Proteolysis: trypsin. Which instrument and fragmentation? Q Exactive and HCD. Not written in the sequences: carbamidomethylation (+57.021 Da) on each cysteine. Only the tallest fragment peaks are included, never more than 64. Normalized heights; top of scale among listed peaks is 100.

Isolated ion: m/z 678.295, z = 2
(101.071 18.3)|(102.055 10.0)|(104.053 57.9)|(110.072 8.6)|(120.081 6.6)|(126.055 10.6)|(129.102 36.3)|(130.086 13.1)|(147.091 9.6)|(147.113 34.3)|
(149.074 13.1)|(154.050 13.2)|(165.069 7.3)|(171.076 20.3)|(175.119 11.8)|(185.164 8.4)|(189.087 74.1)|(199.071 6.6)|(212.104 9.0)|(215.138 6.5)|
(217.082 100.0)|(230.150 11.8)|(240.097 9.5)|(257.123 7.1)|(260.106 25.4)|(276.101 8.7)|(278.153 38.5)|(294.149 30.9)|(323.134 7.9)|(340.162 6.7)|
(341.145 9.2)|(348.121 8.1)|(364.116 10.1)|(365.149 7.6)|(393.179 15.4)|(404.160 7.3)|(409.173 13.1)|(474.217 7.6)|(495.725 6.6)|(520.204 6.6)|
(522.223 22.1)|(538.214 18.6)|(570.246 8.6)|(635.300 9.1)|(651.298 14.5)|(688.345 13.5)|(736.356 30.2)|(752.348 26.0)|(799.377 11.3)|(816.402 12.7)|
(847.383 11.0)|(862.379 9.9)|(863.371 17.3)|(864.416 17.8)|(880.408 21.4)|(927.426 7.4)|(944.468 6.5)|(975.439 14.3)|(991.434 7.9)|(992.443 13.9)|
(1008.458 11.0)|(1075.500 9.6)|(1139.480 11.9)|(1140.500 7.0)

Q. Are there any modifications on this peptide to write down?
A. Yes, modified as follows: oxidation on M10.

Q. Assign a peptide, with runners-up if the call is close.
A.
* SEMQQTIEDM(ox)K | confident, 99%

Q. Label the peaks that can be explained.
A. 147.113 is y1; 294.149 is y2; 409.173 is y3; 538.214 is y4; 651.298 is y5; 752.348 is y6; 880.408 is y7; 1008.458 is y8; 570.246 is y9++; 217.082 is b2; 348.121 is b3; 129.102 is y1-H2O; 130.086 is y1-NH3; 230.150 is y2-CH4SO; 474.217 is y4-CH4SO; 520.204 is y4-H2O; 688.345 is y6-CH4SO; 816.402 is y7-CH4SO; 863.371 is y7-NH3; 944.468 is y8-CH4SO; 991.434 is y8-NH3; 495.725 is y8-H2O++; 1075.500 is y9-CH4SO; 199.071 is b2-H2O; 189.087 is a2; 215.138 is internal TI; 257.123 is internal QQ; 260.106 is internal MQ; 101.071 is immonium Q; 102.055 is immonium E; 104.053 is immonium M

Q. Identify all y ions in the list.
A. y1, y2, y3, y4, y5, y6, y7, y8 and y9.

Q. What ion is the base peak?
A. The ion b2 gives the peak at m/z 217.082; it corresponds to the first 2 residues (SE), charge 1+.